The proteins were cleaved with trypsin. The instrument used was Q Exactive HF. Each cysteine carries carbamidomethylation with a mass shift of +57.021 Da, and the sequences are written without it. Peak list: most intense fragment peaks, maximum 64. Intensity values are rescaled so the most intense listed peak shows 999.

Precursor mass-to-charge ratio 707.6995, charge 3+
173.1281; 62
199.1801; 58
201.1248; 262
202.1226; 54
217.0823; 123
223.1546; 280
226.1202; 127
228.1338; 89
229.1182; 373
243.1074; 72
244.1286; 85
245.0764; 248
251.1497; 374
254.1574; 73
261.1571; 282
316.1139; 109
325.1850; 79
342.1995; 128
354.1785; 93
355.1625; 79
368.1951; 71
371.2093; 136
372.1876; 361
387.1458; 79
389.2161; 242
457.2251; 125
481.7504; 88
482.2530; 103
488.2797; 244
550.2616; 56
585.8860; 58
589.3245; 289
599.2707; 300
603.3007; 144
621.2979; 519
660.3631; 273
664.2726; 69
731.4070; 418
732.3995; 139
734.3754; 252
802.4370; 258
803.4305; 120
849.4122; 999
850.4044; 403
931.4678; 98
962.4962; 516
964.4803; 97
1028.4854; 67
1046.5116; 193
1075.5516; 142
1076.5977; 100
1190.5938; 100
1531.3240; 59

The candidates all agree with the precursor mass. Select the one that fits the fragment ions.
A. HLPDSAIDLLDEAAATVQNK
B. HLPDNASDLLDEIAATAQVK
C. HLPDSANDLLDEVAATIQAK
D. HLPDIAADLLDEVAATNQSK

Answer: A, HLPDSAIDLLDEAAATVQNK.

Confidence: very high
Matched peaks: b(8) 849.4122, b(6) 621.2979, b(9) 962.4962, y(7) 731.4070, b(2) 251.1497, int ID 229.1182, y(3)-17 372.1876, y(5) 589.3245, y(2) 261.1571, a(2) 223.1546, y(6) 660.3631, int TV 201.1248, y(8) 802.4370, b(7) 734.3754, int DE 245.0764, y(4) 488.2797, y(3) 389.2161, y(10) 1046.5116, int IDL 342.1995, int DLLD 457.2251, int DE-28 217.0823, int DEA 316.1139, b(9)(2+)+i 482.2530, b(11) 1190.5938, y(9) 931.4678, int VQ 228.1338, b(9)(2+) 481.7504, y(2)-17 244.1286, int QN 243.1074, y(10)-18 1028.4854, int TV-28 173.1281, b(5) 550.2616